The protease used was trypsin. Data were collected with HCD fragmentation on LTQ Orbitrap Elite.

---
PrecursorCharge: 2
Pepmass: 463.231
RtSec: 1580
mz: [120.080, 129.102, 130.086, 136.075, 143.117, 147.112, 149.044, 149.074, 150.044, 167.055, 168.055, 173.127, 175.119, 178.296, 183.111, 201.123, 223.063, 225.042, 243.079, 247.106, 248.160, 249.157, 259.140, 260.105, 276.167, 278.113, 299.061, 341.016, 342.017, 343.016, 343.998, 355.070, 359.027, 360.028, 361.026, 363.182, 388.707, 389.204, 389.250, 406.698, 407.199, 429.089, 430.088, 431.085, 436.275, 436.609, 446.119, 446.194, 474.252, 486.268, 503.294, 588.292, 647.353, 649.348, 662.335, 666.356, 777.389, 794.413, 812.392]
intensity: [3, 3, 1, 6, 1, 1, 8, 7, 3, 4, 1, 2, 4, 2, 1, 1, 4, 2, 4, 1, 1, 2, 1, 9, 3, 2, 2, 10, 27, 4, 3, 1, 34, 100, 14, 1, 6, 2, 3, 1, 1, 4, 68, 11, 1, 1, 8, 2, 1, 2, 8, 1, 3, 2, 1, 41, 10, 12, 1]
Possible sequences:
1. MQYNLTR	99%
Modifications: none
Chemical formula: C39H64N12O12S
Theoretical neutral mass: 924.4487 Da
Bonds covered: 6 of 6
Ions assigned: 175.119 [y1+]; 276.167 [y2+]; 389.250 [y3+]; 503.294 [y4+]; 666.356 [y5+]; 794.413 [y6+]; 260.105 [b2+]; 259.140 [y2-NH3+]; 486.268 [y4-NH3+]; 777.389 [y6-NH3+]; 388.707 [y6-H2O++]; 243.079 [b2-NH3+]; 136.075 [Imm-Y]